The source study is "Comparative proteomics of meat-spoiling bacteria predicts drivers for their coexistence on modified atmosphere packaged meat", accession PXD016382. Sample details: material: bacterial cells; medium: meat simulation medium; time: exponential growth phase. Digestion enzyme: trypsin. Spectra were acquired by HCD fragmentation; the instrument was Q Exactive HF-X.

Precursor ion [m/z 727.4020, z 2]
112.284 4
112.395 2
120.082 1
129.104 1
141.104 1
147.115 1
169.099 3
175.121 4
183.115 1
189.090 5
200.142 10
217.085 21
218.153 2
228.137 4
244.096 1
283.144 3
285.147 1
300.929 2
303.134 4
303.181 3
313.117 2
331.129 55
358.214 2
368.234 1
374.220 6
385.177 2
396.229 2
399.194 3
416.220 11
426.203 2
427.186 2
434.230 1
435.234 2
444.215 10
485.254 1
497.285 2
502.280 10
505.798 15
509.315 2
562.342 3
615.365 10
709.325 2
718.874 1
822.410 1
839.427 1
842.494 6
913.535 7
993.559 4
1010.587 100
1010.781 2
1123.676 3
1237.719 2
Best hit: SENLPANLIQAQR, probability 99%
Mass error: +14.4 ppm
Intensity explained: 91%
Cleavages seen: 10 of 12
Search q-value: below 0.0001
Precursor neutral mass: 1452.789 Da
Identified fragments: 175.121: y1 | 303.181: y2 | 374.220: y3 | 502.280: y4 | 615.365: y5 | 842.494: y7 | 913.535: y8 | 1010.587: y9 | 505.798: y9 2+ | 1123.676: y10 | 562.342: y10 2+ | 1237.719: y11 | 217.085: b2 | 331.129: b3 | 444.215: b4 | 485.254: y4-NH3 | 993.559: y9-NH3 | 497.285: y9-NH3 2+ | 313.117: b3-H2O | 426.203: b4-H2O | 427.186: b4-NH3 | 709.325: b7-NH3 | 822.410: b8-NH3 | 189.090: a2 | 303.134: a3 | 416.220: a4 | 141.104: int PA-CO | 169.099: int PA | 200.142: int NL-CO | 228.137: int NL | 244.096: int EN | 283.144: int PAN | 396.229: int NLPA | 509.315: int PANLI